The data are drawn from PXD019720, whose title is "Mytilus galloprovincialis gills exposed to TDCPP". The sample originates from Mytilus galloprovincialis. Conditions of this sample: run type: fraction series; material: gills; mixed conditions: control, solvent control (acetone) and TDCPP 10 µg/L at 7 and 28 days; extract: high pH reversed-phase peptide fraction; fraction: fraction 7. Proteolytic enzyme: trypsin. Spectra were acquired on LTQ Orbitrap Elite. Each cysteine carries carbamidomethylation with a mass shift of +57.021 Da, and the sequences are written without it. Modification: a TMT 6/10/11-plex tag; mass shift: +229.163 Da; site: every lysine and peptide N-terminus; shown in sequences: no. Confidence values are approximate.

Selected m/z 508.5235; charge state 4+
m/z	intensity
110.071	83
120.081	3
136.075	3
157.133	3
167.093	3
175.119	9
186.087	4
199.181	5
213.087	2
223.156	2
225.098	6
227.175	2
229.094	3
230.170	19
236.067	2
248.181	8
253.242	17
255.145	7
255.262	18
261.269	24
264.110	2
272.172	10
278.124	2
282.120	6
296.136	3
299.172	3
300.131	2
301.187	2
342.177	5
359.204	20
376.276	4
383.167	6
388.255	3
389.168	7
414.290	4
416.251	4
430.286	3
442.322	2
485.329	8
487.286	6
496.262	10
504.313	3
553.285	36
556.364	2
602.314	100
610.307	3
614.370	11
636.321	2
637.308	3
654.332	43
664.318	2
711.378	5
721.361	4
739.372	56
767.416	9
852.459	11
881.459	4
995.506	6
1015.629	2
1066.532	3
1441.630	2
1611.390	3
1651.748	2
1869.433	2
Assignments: 175.119 is y1 +R | 272.172 is y2 +P | 359.204 is y3 +S | 496.262 is y4 +H | 553.285 is y5 +G | 654.332 is y6 +T | 767.416 is y7 +L | 881.459 is y8 +N | 995.506 is y9 +N | 1066.532 is y10 +A | 416.251 is b1 +W | 487.286 is b2 +A | 602.314 is b3 +D | 739.372 is b4 +H | 852.459 is b5 +L | 255.145 is y2-NH3 | 342.177 is y3-NH3 | 636.321 is y6-H2O | 637.308 is y6-NH3 | 721.361 is b4-H2O | 388.255 is a1 | 711.378 is a4 | 186.087 is internal AN | 199.181 is internal LL-CO | 225.098 is internal HS | 227.175 is internal LL | 229.094 is internal NN | 264.110 is internal GHS-H2O | 278.124 is internal TGH-H2O | 282.120 is internal GHS | 296.136 is internal TGH | 299.172 is internal LAN | 300.131 is internal ANN | 383.167 is internal TGHS | 110.071 is imm. H | 230.170 is tag ion
Assignment: WADHLLANNLTGHSPR
Probability: 99%
Could also be: -
Modified residues: only the fixed ones
Monoisotopic mass: 2030.0649 Da
Share of listed intensity explained: 77%
Backbone bonds with an ion: 15 of 15
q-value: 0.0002
Neutral mass: 2030.065 Da